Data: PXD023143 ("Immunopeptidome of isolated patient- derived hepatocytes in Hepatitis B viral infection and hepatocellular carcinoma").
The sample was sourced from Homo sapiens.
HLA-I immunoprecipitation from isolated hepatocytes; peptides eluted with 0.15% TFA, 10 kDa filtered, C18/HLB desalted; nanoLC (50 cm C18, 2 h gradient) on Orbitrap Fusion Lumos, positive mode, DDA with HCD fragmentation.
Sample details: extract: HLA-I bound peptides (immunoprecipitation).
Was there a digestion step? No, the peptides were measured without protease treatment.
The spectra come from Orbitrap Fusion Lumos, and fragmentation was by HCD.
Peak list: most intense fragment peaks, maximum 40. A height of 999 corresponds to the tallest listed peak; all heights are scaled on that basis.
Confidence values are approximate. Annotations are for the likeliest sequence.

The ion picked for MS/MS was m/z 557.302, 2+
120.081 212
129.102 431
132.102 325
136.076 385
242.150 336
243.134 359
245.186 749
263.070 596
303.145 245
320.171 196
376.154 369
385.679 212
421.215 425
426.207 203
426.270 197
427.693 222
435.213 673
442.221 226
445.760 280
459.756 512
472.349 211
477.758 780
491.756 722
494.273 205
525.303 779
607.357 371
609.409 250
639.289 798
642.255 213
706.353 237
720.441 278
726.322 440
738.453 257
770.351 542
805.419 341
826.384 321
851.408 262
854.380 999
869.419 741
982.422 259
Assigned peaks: 132.102 is y1 +L | 245.186 is y2 +L | 472.349 is y4 +KV | 609.409 is y5 +H | 738.453 is y6 +E | 426.270 is y7++ +L | 263.070 is b2 +M(ox)D | 376.154 is b3 +L | 642.255 is b5 +EH | 770.351 is b6 +K | 385.679 is b6++ | 869.419 is b7 +V | 435.213 is b7++ | 491.756 is b8++ +L | 720.441 is y6-H2O | 706.353 is b6-CH4SO | 805.419 is b7-CH4SO | 851.408 is b7-H2O | 426.207 is b7-H2O++ | 525.303 is precursor-CH4SO++ | 243.134 is LE internal | 494.273 is EHKV internal
Proposed sequence: M(ox)DLEHKVLL
Confidence in the match: confident
Chemical formula: C49H84N12O15S; Calculated mass: 1112.5900 Da; Bonds covered: 7 of 8